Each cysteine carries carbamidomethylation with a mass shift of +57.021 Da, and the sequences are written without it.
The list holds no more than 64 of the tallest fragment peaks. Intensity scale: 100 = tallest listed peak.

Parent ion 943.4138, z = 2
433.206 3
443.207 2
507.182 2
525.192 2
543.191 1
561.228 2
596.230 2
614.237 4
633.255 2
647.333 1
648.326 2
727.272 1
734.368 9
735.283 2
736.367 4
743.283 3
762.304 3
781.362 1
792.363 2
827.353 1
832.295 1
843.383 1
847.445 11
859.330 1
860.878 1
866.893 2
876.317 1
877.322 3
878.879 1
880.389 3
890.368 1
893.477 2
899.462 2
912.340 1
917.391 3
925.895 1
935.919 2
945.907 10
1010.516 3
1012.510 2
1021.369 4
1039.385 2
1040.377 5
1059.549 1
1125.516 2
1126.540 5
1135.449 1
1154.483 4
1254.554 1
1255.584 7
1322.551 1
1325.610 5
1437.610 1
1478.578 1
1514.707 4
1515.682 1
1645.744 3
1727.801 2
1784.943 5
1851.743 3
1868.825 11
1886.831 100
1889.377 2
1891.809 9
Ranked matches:
  ENESTAEDYISTLEER (fairly high)
Mods: none | Mass error: -5.0 ppm | Bond coverage: 6 of 15 | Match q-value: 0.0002 | Species: Periconia digitata | Precursor neutral mass: 1884.813 Da
Marked peaks:
- 433.206: y3
- 647.333: y5
- 734.368: y6
- 847.445: y7
- 1010.516: y8
- 1325.610: y11
- 876.317: b8
- 1039.385: b9
- 614.237: b6-18
- 743.283: b7-18
- 1021.369: b9-18
- 1135.449: b10-17
- 1322.551: b12-18

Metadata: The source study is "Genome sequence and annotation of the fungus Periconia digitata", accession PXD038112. Sample: Periconia digitata. Conditions of this sample: strain: Y3 (CNCM I-4278); material: mycelium. Digestion enzyme: trypsin. The spectra were recorded on timsTOF Pro.